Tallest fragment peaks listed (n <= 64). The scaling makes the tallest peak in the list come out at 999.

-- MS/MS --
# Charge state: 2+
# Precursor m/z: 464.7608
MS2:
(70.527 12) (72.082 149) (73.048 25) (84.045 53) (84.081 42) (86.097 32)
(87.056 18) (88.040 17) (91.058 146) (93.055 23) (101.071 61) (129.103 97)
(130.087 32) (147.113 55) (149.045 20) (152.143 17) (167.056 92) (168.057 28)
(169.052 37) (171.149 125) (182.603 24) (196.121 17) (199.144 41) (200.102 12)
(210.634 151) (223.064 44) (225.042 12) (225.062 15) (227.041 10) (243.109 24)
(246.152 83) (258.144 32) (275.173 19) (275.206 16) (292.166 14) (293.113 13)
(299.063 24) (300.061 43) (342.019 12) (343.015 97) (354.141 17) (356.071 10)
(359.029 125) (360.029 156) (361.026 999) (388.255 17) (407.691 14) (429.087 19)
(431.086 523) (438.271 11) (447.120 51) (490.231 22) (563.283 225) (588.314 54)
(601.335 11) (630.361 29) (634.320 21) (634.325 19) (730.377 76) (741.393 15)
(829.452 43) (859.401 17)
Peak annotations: {"immonium V": 72.082, "a(2)": 171.149, "y(1)-H2O": 129.103, "y(5)": 730.377, "y(1)": 147.113, "immonium E-H2O": 84.045, "y(6)": 829.452, "immonium K-NH3": 84.081, "b(2)": 199.144, "y(1)-NH3": 130.087, "y(2)": 275.206, "y(4)": 601.335, "y(3)": 438.271}
First choice: VVEYYKK - fairly high
Precursor mass error: +0.5 ppm; Matched intensity: 18%; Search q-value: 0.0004; Neutral mass: 927.507 Da; Residues the ladder does not order: none

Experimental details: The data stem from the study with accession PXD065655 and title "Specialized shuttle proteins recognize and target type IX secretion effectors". Sample organism: Flavobacterium johnsoniae. Sample details: strain: CJ1827 (streptomycin-resistant derivative of ATCC 17061); material: cell lysate; medium: Casitone Yeast Extract (CYE); extract: anti-GFP co-immunoprecipitation after DSSO cross-linking. enzyme=trypsin. The data come from Q Exactive Plus. Fragment m/z values are singly charged equivalents where a charge could be assigned, and as recorded otherwise.